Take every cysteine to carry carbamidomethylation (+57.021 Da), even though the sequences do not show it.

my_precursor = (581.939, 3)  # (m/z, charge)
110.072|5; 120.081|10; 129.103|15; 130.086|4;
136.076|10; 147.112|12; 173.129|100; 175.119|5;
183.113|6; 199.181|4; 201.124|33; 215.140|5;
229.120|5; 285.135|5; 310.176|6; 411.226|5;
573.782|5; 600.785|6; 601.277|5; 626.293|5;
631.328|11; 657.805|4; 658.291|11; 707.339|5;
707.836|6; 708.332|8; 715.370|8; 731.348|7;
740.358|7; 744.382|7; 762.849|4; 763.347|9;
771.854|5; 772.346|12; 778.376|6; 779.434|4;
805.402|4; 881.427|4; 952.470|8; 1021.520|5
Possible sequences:
- TVEVN[Deamidated]TM[Oxidation]AHFWTYK | 0.95
Monoisotopic mass: 1742.7974 Da; Cleavages seen: 10 of 13; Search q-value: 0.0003; Stretches of unproven order: T1-V2, T6-M7, F10-W11
Fragment matches:
147.112 → y1
310.176 → y2
411.226 → y3
744.382 → y5
881.427 → y6
952.470 → y7
600.785 → y9++
658.291 → y10++
707.836 → y11++
772.346 → y12++
201.124 → b2
129.103 → y1-H2O
130.086 → y1-NH3
626.293 → y10-CH4SO++
763.347 → y12-H2O++
183.113 → b2-H2O
173.129 → a2
229.120 → int(VE)
285.135 → int(HF)
110.072 → imm. H
120.081 → imm. F
136.076 → imm. Y
708.332 → y11++ iso1

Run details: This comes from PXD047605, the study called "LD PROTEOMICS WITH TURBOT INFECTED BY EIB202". Species: Scophthalmus maximus. Liver homogenised in sucrose buffer, lipid droplets purified by ultracentrifugation and washing, proteins extracted; 4D label-free LC-MS/MS on Q Exactive HF. The protein sample was treated with trypsin for digestion. The spectra come from Q Exactive HF, and fragmentation was by HCD.